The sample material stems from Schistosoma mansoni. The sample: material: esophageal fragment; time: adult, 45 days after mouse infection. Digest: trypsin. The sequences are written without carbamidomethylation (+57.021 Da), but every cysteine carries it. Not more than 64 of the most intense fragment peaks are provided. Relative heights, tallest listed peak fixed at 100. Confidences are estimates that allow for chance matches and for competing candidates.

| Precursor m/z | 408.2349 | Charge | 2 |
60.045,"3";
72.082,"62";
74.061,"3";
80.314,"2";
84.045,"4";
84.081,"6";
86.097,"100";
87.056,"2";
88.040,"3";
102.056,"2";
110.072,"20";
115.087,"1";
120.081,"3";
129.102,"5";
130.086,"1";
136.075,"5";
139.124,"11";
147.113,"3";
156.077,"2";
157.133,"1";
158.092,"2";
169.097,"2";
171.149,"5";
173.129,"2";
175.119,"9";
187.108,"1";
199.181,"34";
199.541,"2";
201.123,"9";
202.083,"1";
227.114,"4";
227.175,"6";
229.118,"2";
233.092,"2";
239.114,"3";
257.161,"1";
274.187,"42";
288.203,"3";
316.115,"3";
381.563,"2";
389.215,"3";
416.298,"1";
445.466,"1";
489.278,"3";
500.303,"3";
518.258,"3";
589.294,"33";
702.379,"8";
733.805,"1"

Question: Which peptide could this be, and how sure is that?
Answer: LLAEDVR
Posterior probability: 99%

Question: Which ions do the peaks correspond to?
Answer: imm(V) (72.082); imm(E-H2O) (84.045); imm(L/I) (86.097); imm(D) (88.040); imm(E) (102.056); y1-NH3 (158.092); y1 (175.119); a2 (199.181); b2 (227.175); y2-NH3 (257.161); y2 (274.187); int(AED) (316.115); y3 (389.215); y4 (518.258); y5 (589.294); y6 (702.379)

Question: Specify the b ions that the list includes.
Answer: b2.